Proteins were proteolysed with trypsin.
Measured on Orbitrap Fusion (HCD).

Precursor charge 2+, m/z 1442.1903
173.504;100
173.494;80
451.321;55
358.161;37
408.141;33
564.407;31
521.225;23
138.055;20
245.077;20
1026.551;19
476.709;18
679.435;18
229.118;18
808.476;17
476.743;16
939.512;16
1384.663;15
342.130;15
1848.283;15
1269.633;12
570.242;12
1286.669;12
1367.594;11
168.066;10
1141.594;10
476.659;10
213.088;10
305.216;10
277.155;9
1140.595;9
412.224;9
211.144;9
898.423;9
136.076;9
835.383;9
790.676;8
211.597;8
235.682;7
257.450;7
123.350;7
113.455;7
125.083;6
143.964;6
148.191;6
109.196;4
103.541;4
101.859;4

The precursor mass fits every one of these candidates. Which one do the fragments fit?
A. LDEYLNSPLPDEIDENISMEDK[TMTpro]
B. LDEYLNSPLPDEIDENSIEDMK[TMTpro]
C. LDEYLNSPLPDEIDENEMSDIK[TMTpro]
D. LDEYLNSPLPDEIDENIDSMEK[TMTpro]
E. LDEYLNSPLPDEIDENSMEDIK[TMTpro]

Final answer: E, LDEYLNSPLPDEIDENSMEDIK[TMTpro]. Series b and y, matched ions: 9 for A, 10 for B, 11 for C, 9 for D and 13 for E.

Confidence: very high, 99%
Ions assigned:
imm(Y) 136.076
b2+ 229.118
tag ion 305.216
internal PDE 342.130
b3+ 358.161
internal DEY 408.141
y1+ 451.321
b4+ 521.225
y2+ 564.407
internal PDEID 570.242
y3+ 679.435
y4+ 808.476
b7+ 835.383
y5+ 939.512
y6+ 1026.551
y7+ 1140.595
y7+ iso1 1141.594
y8+ 1269.633
y9+ 1384.663